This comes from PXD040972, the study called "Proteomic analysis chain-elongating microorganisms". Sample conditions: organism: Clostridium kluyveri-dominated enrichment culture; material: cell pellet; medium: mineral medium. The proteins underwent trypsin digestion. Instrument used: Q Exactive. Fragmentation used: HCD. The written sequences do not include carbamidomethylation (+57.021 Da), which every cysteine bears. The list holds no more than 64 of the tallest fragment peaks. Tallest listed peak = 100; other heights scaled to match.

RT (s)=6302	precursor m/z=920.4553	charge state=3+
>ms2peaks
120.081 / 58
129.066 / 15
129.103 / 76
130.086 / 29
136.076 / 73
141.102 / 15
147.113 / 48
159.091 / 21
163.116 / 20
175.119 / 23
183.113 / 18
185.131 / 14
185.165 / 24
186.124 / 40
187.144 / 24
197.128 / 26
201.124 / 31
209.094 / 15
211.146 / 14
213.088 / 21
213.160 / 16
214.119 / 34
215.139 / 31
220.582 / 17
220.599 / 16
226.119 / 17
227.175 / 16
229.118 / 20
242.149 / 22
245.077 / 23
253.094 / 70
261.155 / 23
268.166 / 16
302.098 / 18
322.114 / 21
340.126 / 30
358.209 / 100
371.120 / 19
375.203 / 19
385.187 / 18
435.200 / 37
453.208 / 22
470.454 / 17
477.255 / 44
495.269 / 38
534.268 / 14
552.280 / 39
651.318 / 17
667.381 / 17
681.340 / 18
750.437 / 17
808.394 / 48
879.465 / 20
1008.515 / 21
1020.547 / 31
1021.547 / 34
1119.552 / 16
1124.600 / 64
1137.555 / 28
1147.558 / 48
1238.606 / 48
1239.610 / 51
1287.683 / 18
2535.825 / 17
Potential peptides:
1. DHSLVQQLVDEGSITEEEAAIHPNK | firm, 99%
Modifications: none
Theoretical neutral mass: 2758.3410 Da
Precursor mass error: +1.1 ppm
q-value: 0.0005
Measured neutral mass: 2758.344 Da
Order not shown by the fragments: D1-H2, L8-V9, D10-I14, A19-I21
Annotated peaks: {"y1": 147.113, "y2": 261.155, "y3": 358.209, "y4": 495.269, "y7": 750.437, "y8": 879.465, "y9": 1008.515, "y10": 1137.555, "y11": 1238.606, "b2": 253.094, "b3": 340.126, "b4": 453.208, "b5": 552.280, "b7": 808.394, "b9": 1020.547, "y1-H2O": 129.103, "y1-NH3": 130.086, "y4-H2O": 477.255, "y10-H2O": 1119.552, "b3-H2O": 322.114, "b4-H2O": 435.200, "b5-H2O": 534.268, "int. DEG": 302.098, "b9 isotope": 1021.547, "y11 isotope": 1239.610}